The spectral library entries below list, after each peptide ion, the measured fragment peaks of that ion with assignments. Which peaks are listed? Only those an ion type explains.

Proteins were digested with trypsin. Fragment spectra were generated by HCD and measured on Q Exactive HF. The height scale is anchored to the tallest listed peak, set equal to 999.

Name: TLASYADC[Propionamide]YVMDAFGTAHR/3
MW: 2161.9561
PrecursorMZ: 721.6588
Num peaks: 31
120.081 406 imm. F
136.076 724 imm. Y
157.134 69 LA-CO internal
159.076 37 AS internal
173.092 40 TA internal
175.119 192 y1
185.128 54 LA internal
187.144 999 a2
197.129 48 b2-H2O
215.139 354 b2
223.108 74 SY-CO internal
235.110 39 YA internal
235.145 101 YV-CO internal
251.102 54 SY internal
263.139 71 YV internal
286.177 58 b3
304.130 60 ASY-H2O internal
312.182 45 y2
322.141 36 ASY internal
350.134 44 YAD internal
361.116 36 ADC[Propionamide] internal
484.265 37 y4
541.286 172 y5
688.354 134 y6
759.392 200 y7
874.418 204 y8
1005.457 347 y9
1104.526 220 y10
1267.590 110 y11
1441.639 47 y12
1556.657 42 y13
Confidence: 0.90